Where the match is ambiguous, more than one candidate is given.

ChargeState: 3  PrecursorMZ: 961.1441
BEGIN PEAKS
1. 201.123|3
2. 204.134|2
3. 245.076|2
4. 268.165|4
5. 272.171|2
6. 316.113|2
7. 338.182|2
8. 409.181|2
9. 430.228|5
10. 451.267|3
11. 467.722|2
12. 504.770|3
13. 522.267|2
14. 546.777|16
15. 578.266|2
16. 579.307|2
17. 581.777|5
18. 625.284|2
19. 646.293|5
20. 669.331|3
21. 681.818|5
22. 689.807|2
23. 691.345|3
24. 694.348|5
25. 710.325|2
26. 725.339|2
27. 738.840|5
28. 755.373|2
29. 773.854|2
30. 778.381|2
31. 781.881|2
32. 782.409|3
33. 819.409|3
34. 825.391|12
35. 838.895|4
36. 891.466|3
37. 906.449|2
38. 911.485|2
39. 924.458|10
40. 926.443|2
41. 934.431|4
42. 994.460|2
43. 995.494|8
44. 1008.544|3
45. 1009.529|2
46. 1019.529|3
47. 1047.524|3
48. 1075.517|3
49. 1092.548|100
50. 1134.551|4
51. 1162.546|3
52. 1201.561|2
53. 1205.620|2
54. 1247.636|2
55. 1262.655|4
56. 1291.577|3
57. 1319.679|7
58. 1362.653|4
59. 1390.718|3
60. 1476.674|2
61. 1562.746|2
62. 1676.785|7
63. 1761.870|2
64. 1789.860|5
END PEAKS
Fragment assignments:
y2 338.182
y3 451.267
y5 694.348
y6 825.391
y7 924.458
y8 995.494
y9 1092.548
y9++ 546.777
y10 1205.620
y11 1262.655
y12 1319.679
y13 1390.718
b2 201.123
b8 778.381
b9 891.466
b10 1019.529
b11 1134.551
b12 1247.636
b13 1362.653
b15 1562.746
b15++ 781.881
b17 1676.785
b17++ 838.895
b18 1789.860
y7-H2O 906.449
y9-NH3 1075.517
a18 1761.870
int DE 245.076
int GIP 268.165
int DEA 316.113
int PAGSQH 578.266
Best match: LSPAGSQHIQDLDEAGGIPAVMNELYR
Confidence: 0.99
Elemental formula: C124H197N35O42S; Mass error: +1.0 ppm; Bond coverage: 18 of 26; Order not fixed by the main ion series: L1-S2, P3-H8, N23-E24, Y26-R27

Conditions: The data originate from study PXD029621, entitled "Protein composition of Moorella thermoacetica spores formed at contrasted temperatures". The biological material was derived from Moorella thermoacetica ATCC 39073. The sample: strain: ATCC 39073; material: spores; treatment: sporulation at 55 °C; medium: meat liver agar; extract: total spore protein extract. Proteins were cut into peptides with trypsin. Instrument: Exactive Plus; fragmentation: HCD.